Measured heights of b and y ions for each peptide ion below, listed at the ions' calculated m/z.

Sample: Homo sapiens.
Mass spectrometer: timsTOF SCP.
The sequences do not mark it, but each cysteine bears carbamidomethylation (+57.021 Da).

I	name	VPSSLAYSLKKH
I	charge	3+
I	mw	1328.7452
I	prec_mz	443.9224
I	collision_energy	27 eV
n	mass	I	assignment
1	284.160	53	b3
2	284.172	77	y2
3	306.695	98	y5++
4	371.193	56	b4
5	388.227	60	y6++
6	412.267	39	y3
7	423.745	47	y7++
8	480.287	89	y8++
9	523.798	70	b10++
10	523.803	29	y9++
11	525.351	97	y4
12	567.319	66	y10++
13	612.383	70	y5
14	615.846	68	y11++
15	775.446	31	y6
16	846.483	56	y7
17	959.567	22	y8
18	1133.631	100	y10
$$$$

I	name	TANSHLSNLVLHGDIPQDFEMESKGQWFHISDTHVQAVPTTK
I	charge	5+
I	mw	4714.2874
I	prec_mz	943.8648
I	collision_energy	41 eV
n	mass	I	assignment
1	349.208	33	y3
2	413.196	47	b8++
3	446.261	100	y4
4	469.738	55	b9++
5	511.226	55	b5
6	541.304	61	y10++
7	624.310	27	b6
8	642.333	35	y12++
9	644.344	80	b12++
10	744.425	9	y7
11	786.910	47	b15++
12	956.979	65	b18++
13	1283.659	23	y12
$$$$

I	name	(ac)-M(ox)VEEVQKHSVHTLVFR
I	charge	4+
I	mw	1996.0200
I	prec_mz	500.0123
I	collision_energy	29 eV
n	mass	I	assignment
1	289.122	56	b2
2	322.187	88	y2
3	386.727	93	y6++
4	418.164	74	b3
5	421.256	74	y3
6	534.340	23	y4
7	548.307	82	y9++
8	635.388	49	y5
9	772.446	100	y6
10	790.439	82	y13++
11	854.960	91	y14++
12	871.515	44	y7
13	902.429	10	b7
14	958.547	59	y8
$$$$

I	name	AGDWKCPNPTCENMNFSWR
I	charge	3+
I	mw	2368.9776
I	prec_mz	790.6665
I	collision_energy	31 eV
n	mass	I	assignment
1	244.093	63	b3
2	298.153	52	y4++
3	361.198	28	y2
4	430.172	40	b4
5	448.230	72	y3
6	465.200	90	b8++
7	477.716	100	y7++
8	513.727	49	b9++
9	542.237	45	y8++
10	558.267	70	b5
11	564.251	92	b10++
12	595.299	51	y4
13	622.253	59	y9++
14	708.787	75	b12++
15	709.342	38	y5
16	718.298	73	b6
17	721.303	89	y11++
18	765.809	58	b13++
19	815.350	76	b7
20	826.851	64	y13++
21	840.382	55	y6
22	888.350	52	b15++
23	906.866	63	y14++
24	929.393	26	b8
25	954.425	31	y7
26	961.885	60	b16++
27	970.914	51	y15++
28	1063.953	19	y16++
29	1083.468	32	y8
30	1243.498	61	y9
$$$$